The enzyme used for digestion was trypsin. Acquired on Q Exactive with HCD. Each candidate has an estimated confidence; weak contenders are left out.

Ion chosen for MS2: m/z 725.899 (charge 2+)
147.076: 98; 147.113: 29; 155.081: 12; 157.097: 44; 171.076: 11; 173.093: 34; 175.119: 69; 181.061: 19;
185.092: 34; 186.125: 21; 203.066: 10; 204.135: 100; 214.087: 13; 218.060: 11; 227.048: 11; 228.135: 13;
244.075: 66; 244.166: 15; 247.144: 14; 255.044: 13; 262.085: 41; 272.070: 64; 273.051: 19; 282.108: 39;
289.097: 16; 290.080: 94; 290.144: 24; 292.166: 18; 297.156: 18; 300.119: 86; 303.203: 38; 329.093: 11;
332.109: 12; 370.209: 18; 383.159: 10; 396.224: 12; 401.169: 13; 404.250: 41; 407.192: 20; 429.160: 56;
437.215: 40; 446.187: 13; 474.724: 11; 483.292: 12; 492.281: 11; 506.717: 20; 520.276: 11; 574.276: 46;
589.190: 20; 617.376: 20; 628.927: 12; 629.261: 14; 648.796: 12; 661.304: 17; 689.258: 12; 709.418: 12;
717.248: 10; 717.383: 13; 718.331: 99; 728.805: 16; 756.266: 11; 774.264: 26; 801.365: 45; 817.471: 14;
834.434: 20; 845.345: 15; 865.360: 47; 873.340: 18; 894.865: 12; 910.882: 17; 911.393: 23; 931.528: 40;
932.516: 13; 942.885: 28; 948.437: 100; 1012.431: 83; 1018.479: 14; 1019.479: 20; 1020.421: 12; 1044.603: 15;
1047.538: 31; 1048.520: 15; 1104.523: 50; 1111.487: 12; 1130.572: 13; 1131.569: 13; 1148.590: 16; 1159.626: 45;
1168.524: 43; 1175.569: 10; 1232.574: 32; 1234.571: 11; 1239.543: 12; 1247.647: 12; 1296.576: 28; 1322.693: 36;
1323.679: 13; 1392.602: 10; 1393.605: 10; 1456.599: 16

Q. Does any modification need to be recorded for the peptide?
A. No, none to report.

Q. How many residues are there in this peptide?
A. Residues: 13.

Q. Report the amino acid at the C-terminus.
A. K, that is, lysine.

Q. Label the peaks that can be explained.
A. {"147.113": "y1", "186.125": "y2-18", "204.135": "y2", "292.166": "b2", "303.203": "y3", "404.250": "y4", "407.192": "b3", "492.281": "a4", "520.276": "b4", "717.383": "p-17^2", "718.331": "b6-17", "817.471": "y8", "834.434": "b7", "931.528": "y9", "1044.603": "y10", "1047.538": "b9", "1130.572": "b10-18", "1131.569": "b10-17", "1148.590": "b10", "1159.626": "y11", "1247.647": "b11", "1322.693": "y12"}

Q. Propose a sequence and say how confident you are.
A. {"KYDINTVNVTVGK": "99%"}
Probable co-eluting peptide: EC[Carbamidomethyl]PSDEC[Carbamidomethyl]GAGVFM[Oxidation]GSHFDR/3 at m/z 725.28, with y1 175.119, b2 290.080, y2 290.144, y3 437.215, y4 574.276, b5 589.190, y5 661.304, y7 865.360, y8 1012.431, y10 1168.524, y12 1296.576, y13 1456.599